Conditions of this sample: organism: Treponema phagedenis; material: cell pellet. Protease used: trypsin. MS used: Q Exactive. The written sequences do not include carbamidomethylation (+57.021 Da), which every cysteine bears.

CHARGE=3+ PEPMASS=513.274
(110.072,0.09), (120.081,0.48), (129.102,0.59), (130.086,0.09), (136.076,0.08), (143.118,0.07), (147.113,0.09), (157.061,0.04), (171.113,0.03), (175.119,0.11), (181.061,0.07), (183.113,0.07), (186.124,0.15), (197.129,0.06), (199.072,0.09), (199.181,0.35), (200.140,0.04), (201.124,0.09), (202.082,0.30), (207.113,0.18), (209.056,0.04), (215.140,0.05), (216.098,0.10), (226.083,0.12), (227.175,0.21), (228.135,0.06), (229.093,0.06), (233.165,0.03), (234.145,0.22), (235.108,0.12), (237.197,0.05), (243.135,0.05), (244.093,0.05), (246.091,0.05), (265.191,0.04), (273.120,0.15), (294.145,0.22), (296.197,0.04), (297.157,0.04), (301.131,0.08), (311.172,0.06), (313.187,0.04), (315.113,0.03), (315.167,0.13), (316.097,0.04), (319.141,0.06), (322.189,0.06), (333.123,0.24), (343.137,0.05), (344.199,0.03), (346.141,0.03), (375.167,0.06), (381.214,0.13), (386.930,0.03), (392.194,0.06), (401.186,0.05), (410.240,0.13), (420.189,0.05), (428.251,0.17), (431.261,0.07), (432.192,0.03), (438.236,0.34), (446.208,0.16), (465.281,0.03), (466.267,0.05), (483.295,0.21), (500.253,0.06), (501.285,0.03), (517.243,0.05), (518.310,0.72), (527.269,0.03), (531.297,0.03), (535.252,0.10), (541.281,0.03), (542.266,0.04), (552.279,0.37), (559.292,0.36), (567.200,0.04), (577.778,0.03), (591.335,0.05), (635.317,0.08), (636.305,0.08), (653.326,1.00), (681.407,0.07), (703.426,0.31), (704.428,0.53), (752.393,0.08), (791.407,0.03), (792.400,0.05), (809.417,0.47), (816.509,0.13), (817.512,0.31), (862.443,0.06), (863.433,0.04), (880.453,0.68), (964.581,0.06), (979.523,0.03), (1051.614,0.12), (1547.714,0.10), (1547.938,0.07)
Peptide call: LLSNMVAGVTNGFSK
Probability correct: 99%
Mods: none | Molecular formula: C67H112N18O21S | Calculated mass: 1536.7970 Da | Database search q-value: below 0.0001 | Protein: Large ribosomal subunit protein uL6 (rplF, A0A0B7H039) | Residues: 71-85 | Order taken from the database: S3-N4
Fragment assignments: 147.113 = y1, 234.145 = y2, 381.214 = y3, 438.236 = y4, 552.279 = y5, 653.326 = y6, 752.393 = y7, 809.417 = y8, 880.453 = y9, 979.523 = y10, 227.175 = b2, 428.251 = b4, 559.292 = b5, 129.102 = y1-H2O, 130.086 = y1-NH3, 535.252 = y5-NH3, 635.317 = y6-H2O, 636.305 = y6-NH3, 791.407 = y8-H2O, 862.443 = y9-H2O, 863.433 = y9-NH3, 296.197 = b3-H2O, 410.240 = b4-H2O, 541.281 = b5-H2O, 542.266 = b5-NH3, 199.181 = a2, 531.297 = a5, 143.118 = int VA-CO, 171.113 = int VA, 183.113 = int LS-H2O, 201.124 = int LS, 202.082 = int SN, 207.113 = int FS-CO, 216.098 = int TN, 228.135 = int VAG, 235.108 = int FS, 246.091 = int NM, 273.120 = int TNG, 297.157 = int LSN-H2O, 315.113 = int SNM-H2O, 315.167 = int LSN, 319.141 = int NGF, 333.123 = int SNM, 420.189 = int TNGF, 432.192 = int SNMV, 446.208 = int LSNM, 120.081 = Imm-F